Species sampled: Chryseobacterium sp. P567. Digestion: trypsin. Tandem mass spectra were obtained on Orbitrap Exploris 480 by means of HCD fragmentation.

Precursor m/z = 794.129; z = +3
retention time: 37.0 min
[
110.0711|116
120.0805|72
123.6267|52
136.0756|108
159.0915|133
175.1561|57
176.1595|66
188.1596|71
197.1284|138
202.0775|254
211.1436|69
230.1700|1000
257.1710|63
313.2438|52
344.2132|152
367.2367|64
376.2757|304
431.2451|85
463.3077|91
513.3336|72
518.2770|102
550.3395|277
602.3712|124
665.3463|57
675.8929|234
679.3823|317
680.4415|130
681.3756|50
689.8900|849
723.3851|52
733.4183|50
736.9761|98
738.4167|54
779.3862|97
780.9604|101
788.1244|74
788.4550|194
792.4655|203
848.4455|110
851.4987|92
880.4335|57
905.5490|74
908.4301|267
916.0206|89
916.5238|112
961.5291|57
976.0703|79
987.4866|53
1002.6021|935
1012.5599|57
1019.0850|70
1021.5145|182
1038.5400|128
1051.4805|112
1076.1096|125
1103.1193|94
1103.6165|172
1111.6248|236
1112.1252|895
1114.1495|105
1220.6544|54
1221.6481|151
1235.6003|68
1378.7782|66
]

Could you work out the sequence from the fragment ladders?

At charge 3+, a precursor m/z of 794.129 gives a neutral mass of 2379.365 Da.

For the y series, read from the C-terminus and start from water plus a proton (19.018):
y1 376.2757: +357.2579 = K(+229.16)
y2 463.3077: +87.0320 = S
y3 550.3395: +87.0318 = S
y4 679.3823: +129.0428 = E
y5 792.4655: +113.0832 = L/I
y6 905.5490: +113.0835 = L/I
y7 1002.6021: +97.0531 = P
From the final y ion to the full peptide (MH+): 1377.77 = a gap (residues unknown)

b ladder (N-terminus first), start = proton (1.007):
b1 344.2132: +343.2059 = N with the terminal +229.16
b2 431.2451: +87.0319 = S
b3 518.2770: +87.0319 = S
b4 665.3463: +147.0693 = F
b5 779.3862: +114.0399 = N
b6 908.4301: +129.0439 = E
b7 1021.5145: +113.0844 = L/I
b8 1378.7782: +357.2637 = K(+229.16)

Peptide matched to the spectrum: [TMT6plex]-NSSFNELK[TMT6plex]PLIESSK[TMT6plex], computed mass 2379.362 Da. Caveat: nothing in these steps tells L from I.

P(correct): 99%
Fragment ions: imm F at 120.08 | int PL at 211.14 | whole tag at 230.17 | b1 at 344.21 | y1 at 376.28 | b2 at 431.25 | y2 at 463.31 | b3 at 518.28 | y3 at 550.34 | b4 at 665.35 | y4 at 679.38 | b8-NH3++ at 681.38 | b8++ at 689.89 | y9++ at 736.98 | b9++ at 738.42 | b5 at 779.39 | p-H2O+++ at 788.12 | p-NH3+++ at 788.46 | y5 at 792.47 | b11++ at 851.50 | a6 at 880.43 | y6 at 905.55 | b6 at 908.43 | b12++ at 916.02 | b12++ M+1 at 916.52 | y7 at 1002.60 | y14++ at 1019.09 | b7 at 1021.51 | b8 at 1378.78